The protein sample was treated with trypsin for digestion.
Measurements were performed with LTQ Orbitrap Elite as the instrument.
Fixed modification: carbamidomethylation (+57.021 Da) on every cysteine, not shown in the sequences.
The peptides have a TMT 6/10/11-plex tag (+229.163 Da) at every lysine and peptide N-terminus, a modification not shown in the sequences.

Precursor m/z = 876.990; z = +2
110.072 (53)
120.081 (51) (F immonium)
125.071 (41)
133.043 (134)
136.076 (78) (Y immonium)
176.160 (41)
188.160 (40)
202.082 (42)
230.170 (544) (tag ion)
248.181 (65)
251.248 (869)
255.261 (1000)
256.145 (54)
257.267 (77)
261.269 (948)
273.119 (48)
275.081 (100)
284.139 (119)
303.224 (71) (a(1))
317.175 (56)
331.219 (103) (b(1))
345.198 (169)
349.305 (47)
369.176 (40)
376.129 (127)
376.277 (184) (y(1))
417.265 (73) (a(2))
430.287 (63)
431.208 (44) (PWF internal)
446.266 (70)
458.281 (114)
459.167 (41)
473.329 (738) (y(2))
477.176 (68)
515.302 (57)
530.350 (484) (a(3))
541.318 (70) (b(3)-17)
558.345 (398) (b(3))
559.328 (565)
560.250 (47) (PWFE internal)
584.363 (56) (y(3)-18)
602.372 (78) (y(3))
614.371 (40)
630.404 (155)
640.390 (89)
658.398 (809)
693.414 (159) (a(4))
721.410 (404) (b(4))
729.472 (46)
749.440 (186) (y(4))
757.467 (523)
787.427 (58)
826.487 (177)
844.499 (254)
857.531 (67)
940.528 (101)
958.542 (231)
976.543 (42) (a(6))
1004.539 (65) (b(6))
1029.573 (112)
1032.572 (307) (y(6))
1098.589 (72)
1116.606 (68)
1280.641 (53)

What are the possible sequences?
TNIYPWFEPK (near certain)